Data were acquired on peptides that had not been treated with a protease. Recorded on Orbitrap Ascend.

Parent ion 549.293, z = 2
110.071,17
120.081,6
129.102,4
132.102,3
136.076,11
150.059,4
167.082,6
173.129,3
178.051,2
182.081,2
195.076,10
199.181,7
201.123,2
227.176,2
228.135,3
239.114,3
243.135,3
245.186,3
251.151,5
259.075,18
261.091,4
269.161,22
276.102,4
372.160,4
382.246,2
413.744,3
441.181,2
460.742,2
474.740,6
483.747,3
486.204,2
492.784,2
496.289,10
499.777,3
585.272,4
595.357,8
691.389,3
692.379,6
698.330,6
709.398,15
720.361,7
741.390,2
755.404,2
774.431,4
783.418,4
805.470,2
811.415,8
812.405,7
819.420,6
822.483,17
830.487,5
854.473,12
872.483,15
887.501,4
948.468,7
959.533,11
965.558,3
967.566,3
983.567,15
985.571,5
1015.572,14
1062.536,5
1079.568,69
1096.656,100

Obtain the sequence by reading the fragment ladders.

The precursor's neutral mass is 1096.571 Da, given m/z 549.293 and charge 2+.

y ladder as read from the C-terminus, with water plus a proton (19.018) as the base:
y1 132.102: +113.084 = L/I
y2 269.161: +137.059 = H
y3 382.246: +113.085 = L/I
y4 496.289: +114.043 = N
y5 595.357: +99.068 = V
y6 709.398: +114.041 = N
y7 822.483: +113.085 = L/I
From the final y ion to the full peptide (MH+): 275.10 = a gap that may be M(+15.99) + Q (this step gives no order)

These singly charged ions give only part of the sequence: [275.10 Da]LNVNLHL. Leu and Ile weigh the same, so both are written L.

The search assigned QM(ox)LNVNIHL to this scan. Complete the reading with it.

275.10 = QM(ox) (calculated 275.094)
Its calculated mass is 1096.570 Da, and the precursor gives 1096.571.

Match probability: 0.99
Ion assignments: {"y(1)": 132.102, "y(2)": 269.161, "y(3)": 382.246, "y(4)": 496.289, "y(5)": 595.357, "y(6)": 709.398, "y(7)": 822.483, "b(2)": 276.102, "b(8)^2": 483.747, "y(2)-H2O": 251.151, "y(6)-NH3": 692.379, "b(2)-NH3": 259.075, "b(3)-NH3": 372.160, "b(4)-NH3": 486.204, "b(5)-NH3": 585.272, "b(6)-H2O": 698.330, "b(7)-H2O": 811.415, "b(7)-NH3": 812.405, "b(8)-H2O": 948.468, "b(8)-H2O^2": 474.740, "imm(H)": 110.071}